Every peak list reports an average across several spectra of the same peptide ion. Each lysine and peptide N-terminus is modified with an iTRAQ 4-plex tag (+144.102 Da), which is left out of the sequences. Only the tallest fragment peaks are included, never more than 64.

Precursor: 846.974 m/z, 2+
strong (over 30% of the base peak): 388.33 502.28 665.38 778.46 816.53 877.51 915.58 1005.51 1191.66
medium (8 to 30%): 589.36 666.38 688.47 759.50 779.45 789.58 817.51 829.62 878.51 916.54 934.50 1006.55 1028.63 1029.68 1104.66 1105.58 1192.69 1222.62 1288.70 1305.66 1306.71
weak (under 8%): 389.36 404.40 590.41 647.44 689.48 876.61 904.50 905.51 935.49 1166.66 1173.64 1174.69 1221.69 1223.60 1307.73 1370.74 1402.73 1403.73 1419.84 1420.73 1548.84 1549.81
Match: ELDYLVGAVSNPK (very strong)
PTMs: only the fixed ones
Formula: C71[13C]6H125N17[15N]2O23
Intensity explained: 90%
Order not fixed by the main ion series: S10-N11
Peak assignments: 388.33 y2+, 389.36 y2+ isotope, 502.28 b3+ or y3+, 589.36 y4+, 590.41 y4+ isotope, 647.44 b4-H2O+, 665.38 b4+, 666.38 b4+ isotope, 688.47 y5+, 689.48 y5+ isotope, 759.50 y6+, 778.46 b5+, 779.45 b5+ isotope, 816.53 y7+, 817.51 y7+ isotope, 877.51 b6+, 878.51 b6+ isotope, 915.58 y8+, 934.50 b7+, 935.49 b7+ isotope, 1005.51 b8+, 1006.55 b8+ isotope, 1028.63 y9+, 1029.68 y9+ isotope, 1104.66 b9+, 1105.58 b9+ isotope, 1191.66 y10+, 1192.69 y10+ isotope, 1288.70 b11-NH3+ or y11-H2O+, 1305.66 b11+, 1306.71 y11+, 1307.73 y11+ isotope, 1402.73 b12+, 1403.73 b12+ isotope, 1419.84 y12+, 1420.73 y12+ isotope

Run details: The sample was obtained from Arabidopsis thaliana. Peptide fragmentation: CID. Fragment tolerance: 0.5 m/z.